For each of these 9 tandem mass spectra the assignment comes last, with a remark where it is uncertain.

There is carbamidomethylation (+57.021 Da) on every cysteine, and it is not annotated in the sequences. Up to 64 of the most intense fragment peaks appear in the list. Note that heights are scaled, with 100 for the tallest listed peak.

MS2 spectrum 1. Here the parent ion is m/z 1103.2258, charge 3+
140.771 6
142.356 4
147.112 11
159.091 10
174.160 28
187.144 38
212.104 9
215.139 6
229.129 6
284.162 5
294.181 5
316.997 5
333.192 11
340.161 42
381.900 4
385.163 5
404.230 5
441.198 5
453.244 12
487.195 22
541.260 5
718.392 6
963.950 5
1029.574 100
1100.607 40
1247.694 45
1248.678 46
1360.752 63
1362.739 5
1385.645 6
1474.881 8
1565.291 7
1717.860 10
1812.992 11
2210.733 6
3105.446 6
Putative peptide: TLSTSSISQDDATDAPNQIIFAPTITSHVFK selected as M+2 (prob. 90%)
Marked peaks:
147.112,y1
187.144,a2
212.104,int(PN)
215.139,b2
284.162,b3-H2O
294.181,y2
340.161,int(PNQ)
453.244,int(PNQI)
718.392,y6
1029.574,y9
1100.607,y10
1247.694,y11
1360.752,y12
1812.992,y16

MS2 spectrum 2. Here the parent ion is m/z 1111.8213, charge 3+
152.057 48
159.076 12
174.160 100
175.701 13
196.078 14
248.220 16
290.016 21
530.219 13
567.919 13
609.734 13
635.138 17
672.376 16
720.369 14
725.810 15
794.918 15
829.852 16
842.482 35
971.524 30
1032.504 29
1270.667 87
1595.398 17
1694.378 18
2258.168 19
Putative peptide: EERDPELMEEDADVDQCPMAEGLQQQLR selected as M+2 (prob. 60%)
Marked peaks:
530.219,b4
672.376,y5
829.852,b14++
842.482,y7
971.524,y8

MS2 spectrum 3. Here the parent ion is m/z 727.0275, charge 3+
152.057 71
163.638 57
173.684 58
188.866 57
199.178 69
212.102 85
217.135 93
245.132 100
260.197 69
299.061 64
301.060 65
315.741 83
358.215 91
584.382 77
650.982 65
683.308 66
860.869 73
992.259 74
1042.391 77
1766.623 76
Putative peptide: MIIILPQLDVDEDTDEYR selected as M+1 (prob. 90%)
Marked peaks:
217.135,a2
245.132,b2
358.215,b3
584.382,b5
683.308,y5
1042.391,y8

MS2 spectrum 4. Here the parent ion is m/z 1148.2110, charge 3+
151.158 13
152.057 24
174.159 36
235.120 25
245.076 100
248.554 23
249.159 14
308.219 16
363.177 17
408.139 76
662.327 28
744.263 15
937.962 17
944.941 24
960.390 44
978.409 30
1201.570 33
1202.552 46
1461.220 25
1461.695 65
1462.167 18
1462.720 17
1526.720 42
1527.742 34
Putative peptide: DEYIGGAFLNCITVPHQPLDPNNVDMQVER selected as M+1 (prob. 50%); else DEYIGGAFLN[Deamidated]CITVPHQPLDPNNVDMQVER (prob. 5%)
Either deamidation, or the instrument picked a heavier isotope.
Marked peaks under the best match:
235.120,int(PH)
245.076,b2
363.177,int(PHQ)
408.139,b3
662.327,y5
944.941,y16++
1201.570,y10
1526.720,y13

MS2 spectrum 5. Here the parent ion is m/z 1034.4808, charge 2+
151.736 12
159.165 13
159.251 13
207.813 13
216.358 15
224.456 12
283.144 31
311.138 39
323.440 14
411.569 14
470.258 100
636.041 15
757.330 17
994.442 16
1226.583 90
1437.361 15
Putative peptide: FYVSQSEPTAEQETPPEK selected as M+1 (prob. 60%)
Marked peaks:
283.144,a2
311.138,b2
470.258,y4
1226.583,y11

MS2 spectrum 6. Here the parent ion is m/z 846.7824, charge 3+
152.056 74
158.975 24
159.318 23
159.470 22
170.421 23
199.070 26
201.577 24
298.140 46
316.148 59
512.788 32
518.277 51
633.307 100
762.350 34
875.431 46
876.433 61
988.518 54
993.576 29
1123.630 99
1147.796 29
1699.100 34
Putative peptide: DTVLIRPQTVYTYILEN[Deamidated]EELK (prob. 90%)
Marked peaks:
199.070,b2-H2O
298.140,b3-H2O
316.148,b3
512.788,b9++
518.277,y4
633.307,y5
762.350,y6
875.431,y7
988.518,y8
1123.630,b10

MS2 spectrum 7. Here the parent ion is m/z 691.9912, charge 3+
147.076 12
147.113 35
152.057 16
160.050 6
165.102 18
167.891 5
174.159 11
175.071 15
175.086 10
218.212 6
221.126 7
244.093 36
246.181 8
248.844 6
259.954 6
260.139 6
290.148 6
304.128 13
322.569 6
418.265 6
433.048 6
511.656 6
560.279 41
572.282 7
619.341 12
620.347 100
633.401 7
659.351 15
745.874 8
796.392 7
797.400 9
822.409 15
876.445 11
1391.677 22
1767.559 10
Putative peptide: SSFCTVTFDEHTSGVTAVK selected as M+1 (prob. 90%)
Marked peaks:
147.076,a2
147.113,y1
175.071,b2
246.181,y2
304.128,b3-H2O
418.265,y4
572.282,y11++
745.874,y14++
796.392,y15++
1391.677,y13

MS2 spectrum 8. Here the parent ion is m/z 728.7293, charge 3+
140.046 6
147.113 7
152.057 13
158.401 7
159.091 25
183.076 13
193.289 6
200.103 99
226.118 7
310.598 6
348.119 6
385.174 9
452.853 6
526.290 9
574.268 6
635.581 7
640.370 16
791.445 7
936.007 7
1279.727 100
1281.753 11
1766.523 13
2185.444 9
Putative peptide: AQIFETDVPQAIEEVIRPK selected as M+1 (prob. 60%)
Marked peaks:
147.113,y1
183.076,b2-NH3
200.103,b2
226.118,int(PQ)
640.370,y11++
936.007,y16++
1279.727,y11

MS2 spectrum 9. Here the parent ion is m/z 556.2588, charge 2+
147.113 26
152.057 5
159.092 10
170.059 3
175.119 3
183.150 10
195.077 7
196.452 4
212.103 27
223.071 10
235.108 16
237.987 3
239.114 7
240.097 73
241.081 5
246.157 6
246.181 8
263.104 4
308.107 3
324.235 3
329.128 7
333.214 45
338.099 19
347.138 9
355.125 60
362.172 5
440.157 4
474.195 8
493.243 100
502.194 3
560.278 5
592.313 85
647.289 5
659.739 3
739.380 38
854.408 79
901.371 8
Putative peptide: EQDFVCSVK (prob. 99%)
Marked peaks:
147.113,y1
235.108,int(DF-CO)
240.097,b2-H2O
241.081,b2-NH3
246.181,y2
263.104,int(DF)
329.128,int(VCS-H2O)
333.214,y3
347.138,int(VCS)
355.125,b3-H2O
362.172,int(DFV)
493.243,y4
502.194,b4-H2O
592.313,y5
739.380,y6
854.408,y7

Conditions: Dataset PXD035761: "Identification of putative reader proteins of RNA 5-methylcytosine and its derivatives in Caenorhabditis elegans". Organism: Caenorhabditis elegans. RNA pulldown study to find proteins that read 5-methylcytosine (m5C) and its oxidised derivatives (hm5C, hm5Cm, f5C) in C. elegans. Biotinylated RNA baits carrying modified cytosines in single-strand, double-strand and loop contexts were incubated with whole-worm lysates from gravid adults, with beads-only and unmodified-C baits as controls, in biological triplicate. The protease used was trypsin. Mass spectrometer used: Q Exactive. Fragments with a clear isotope pattern were recalculated as singly charged ions.